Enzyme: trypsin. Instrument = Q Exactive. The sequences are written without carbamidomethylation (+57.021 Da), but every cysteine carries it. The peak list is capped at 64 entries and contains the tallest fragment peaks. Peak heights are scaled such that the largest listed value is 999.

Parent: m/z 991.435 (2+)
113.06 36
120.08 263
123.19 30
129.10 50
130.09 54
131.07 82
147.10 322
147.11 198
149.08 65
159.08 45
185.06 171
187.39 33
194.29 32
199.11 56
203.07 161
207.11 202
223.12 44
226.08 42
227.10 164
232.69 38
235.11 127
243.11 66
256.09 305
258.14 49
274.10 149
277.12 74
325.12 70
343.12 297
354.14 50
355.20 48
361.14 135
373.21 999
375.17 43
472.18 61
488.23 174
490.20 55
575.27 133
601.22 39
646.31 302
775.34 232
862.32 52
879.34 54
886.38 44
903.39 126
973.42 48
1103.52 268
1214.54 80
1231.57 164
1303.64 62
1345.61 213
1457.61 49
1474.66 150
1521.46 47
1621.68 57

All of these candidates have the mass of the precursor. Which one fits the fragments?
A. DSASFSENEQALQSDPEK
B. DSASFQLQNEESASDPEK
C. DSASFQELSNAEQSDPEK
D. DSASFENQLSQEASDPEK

Option D.

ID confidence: 99%
Ions assigned: {"y3": 373.21, "b3-H2O": 256.09, "y6": 646.31, "b4-H2O": 343.12, "y10": 1103.52, "F immonium": 120.08, "y7": 775.34, "y12": 1345.61, "SF-CO internal": 207.11, "y1": 147.11, "y4": 488.23, "b2-H2O": 185.06, "PE internal": 227.10, "y11": 1231.57, "b2": 203.07, "y13": 1474.66, "b3": 274.10, "b4": 361.14, "y5": 575.27, "SF internal": 235.11, "y8": 903.39, "y11-NH3": 1214.54, "FE internal": 277.12, "NQ internal": 243.11, "PE-CO internal": 199.11, "b5-H2O": 490.20, "b8": 879.34, "y1-NH3": 130.09, "b8-NH3": 862.32, "y1-H2O": 129.10, "y13-NH3": 1457.61, "y2-H2O": 258.14, "y9-NH3": 973.42, "y3-H2O": 355.20, "SA internal": 159.08, "y8-NH3": 886.38}